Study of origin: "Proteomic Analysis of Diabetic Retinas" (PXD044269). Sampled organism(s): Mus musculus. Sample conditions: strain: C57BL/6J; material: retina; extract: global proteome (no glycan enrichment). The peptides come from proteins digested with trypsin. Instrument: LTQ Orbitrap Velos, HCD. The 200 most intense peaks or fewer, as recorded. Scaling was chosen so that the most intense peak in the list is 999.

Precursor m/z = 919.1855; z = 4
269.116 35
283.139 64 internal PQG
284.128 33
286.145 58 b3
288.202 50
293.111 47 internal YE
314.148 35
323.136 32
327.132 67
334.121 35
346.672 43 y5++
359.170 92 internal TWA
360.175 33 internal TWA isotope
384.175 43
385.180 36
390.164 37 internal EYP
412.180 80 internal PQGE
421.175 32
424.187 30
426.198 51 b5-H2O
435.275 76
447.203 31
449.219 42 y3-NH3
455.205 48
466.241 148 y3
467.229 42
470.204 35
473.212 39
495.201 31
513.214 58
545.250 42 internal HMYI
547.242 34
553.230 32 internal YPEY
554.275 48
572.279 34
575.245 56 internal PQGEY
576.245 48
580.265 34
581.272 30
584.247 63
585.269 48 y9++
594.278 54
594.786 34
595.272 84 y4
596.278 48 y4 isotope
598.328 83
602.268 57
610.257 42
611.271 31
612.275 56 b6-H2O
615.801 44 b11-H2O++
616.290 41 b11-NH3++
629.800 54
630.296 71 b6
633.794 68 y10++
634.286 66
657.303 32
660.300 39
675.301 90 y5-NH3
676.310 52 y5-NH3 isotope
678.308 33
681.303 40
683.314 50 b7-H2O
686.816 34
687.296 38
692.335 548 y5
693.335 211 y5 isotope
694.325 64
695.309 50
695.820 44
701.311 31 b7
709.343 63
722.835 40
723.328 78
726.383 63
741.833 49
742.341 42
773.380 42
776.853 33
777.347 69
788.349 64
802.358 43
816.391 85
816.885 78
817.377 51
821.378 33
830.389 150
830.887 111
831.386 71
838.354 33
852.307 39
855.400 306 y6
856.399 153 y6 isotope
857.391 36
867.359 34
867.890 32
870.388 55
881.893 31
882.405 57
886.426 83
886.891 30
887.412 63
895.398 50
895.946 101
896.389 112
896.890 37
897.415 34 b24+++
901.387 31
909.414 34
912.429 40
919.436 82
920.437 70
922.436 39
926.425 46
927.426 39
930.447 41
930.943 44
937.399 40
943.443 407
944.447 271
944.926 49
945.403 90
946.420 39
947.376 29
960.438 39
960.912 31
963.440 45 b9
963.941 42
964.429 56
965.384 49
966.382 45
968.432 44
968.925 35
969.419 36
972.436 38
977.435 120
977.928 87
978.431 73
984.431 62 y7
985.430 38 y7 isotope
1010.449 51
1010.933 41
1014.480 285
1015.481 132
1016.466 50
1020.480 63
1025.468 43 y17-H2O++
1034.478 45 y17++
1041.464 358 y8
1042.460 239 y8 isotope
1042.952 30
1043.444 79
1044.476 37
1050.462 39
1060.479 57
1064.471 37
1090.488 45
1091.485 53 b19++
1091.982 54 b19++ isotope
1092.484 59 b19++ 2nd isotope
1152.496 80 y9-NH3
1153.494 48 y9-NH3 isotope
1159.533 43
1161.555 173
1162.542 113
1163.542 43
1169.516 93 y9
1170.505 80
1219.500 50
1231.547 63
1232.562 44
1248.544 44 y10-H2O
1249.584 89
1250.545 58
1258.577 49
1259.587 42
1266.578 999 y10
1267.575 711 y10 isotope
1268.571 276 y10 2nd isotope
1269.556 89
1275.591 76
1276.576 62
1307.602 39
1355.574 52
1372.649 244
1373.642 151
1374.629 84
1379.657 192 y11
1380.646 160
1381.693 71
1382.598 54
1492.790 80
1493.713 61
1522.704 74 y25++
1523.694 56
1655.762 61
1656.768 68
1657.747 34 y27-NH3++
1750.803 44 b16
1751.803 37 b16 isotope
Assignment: VEGGTWAVYERPNFSGHMYILPQGEYPEYQR 99%
Matched intensity: 41% | From protein: Gamma-crystallin S (Crygs, O35486) | Organism: Mus musculus | Measured neutral mass: 3672.713 Da